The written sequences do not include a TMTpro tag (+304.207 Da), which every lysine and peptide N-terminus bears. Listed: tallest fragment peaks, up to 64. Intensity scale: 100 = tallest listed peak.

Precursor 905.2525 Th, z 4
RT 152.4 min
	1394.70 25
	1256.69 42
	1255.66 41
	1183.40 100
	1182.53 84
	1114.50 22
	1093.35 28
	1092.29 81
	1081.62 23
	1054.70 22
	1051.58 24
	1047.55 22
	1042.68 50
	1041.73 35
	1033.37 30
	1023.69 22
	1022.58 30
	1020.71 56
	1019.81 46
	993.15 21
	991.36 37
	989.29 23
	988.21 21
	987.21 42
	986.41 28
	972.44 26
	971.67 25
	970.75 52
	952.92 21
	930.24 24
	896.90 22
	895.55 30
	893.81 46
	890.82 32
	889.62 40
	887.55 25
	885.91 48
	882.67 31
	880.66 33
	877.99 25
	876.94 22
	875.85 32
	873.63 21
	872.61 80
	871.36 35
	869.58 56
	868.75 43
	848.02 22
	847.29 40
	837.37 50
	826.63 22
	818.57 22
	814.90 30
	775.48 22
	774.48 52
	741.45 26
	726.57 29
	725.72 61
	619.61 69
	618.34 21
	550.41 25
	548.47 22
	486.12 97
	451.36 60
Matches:
1. DGAPEPGLTLPDLPEQFSPPDVAPPLLVK, 90%
PTMs: only the fixed ones
Formula: C155[13C]14H267N33[15N]4O49
Theoretical neutral mass: 3616.9889 Da
Precursor error: -2.2 ppm
Intensity explained: 25%
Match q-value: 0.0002
From protein: Phosphatidylinositol 3-kinase regulatory subunit beta (PIK3R2, O00459)
Neutral mass: 3616.981 Da
Assignments:
451.36,y1
486.12,y6^2
548.47,b3
550.41,y2
774.48,b5
775.48,b5+i
871.36,b6
970.75,y6
971.67,y6+i
1019.81,y16^2
1041.73,y7 or b17^2
1182.53,y19^2 or b20^2
1255.66,b10 or y9

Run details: Derived from Homo sapiens. Sample details: strain: HEK293T; material: cultured cells; extract: AHA-labelled newly synthesized proteins, streptavidin enrichment. Digestion: trypsin. The measurements used Orbitrap Fusion Lumos as the mass spectrometer and CID for fragmentation. Expect fragment mass errors of up to 0.5 m/z.